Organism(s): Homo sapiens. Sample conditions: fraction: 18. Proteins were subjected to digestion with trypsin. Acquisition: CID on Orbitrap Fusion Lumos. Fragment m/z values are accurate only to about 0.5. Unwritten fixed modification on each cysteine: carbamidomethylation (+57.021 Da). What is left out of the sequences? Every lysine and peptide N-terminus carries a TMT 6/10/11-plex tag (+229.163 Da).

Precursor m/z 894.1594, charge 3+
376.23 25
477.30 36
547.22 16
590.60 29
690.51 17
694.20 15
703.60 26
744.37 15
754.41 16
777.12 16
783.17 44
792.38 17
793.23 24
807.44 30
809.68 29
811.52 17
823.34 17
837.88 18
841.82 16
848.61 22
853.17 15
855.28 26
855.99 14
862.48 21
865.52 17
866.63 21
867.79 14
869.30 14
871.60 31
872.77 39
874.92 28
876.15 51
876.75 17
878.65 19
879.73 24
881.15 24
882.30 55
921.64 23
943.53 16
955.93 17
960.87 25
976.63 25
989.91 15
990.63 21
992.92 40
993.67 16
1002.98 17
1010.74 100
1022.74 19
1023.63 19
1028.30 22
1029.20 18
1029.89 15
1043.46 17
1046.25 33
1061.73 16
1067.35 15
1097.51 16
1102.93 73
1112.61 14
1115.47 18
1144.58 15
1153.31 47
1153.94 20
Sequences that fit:
* LGPDVSVGENCIISGSYILTK (0.90)
Calculated monoisotopic mass: 2679.4559 Da; Error: +0.2 ppm; Bonds covered: 6 of 20; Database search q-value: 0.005; Protein: Fucose-1-phosphate guanylyltransferase (FPGT, O14772); Organism: Homo sapiens; Observed mass: 2679.456 Da; Order not shown by the fragments: L1-S14, G15-S16
Assigned peaks:
1010.74	y7
1102.93	b19²⁺
1153.31	b20²⁺
477.30	y2
1046.25	b18²⁺
590.60	y3 or b10-H2O²⁺
703.60	y4
376.23	y1
848.61	y5-H2O
866.63	y5
989.91	b17²⁺
867.79	y5 13C